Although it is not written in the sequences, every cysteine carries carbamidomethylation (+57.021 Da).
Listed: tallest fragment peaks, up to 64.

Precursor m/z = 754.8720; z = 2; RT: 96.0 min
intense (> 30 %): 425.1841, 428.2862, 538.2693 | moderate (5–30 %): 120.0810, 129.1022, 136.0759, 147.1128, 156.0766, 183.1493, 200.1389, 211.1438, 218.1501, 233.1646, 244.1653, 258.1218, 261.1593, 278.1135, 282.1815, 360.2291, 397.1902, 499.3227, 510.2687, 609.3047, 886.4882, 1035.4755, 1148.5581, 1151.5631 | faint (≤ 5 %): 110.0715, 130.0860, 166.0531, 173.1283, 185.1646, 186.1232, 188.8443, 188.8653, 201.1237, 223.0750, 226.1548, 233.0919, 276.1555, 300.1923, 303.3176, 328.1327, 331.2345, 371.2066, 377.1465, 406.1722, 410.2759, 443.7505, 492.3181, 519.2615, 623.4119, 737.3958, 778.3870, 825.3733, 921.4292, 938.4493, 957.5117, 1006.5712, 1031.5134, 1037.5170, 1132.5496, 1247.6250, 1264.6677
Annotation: 278.1135 is b2, 136.0759 is immonium Y, 156.0766 is y1, 110.0715 is immonium H, 1031.5134 is y9, 406.1722 is y3
Plausible peptides:
1. YNVTGNDLLISYH, 70%

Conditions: Peptides were produced with trypsin as the protease. Fragmentation was carried out by HCD.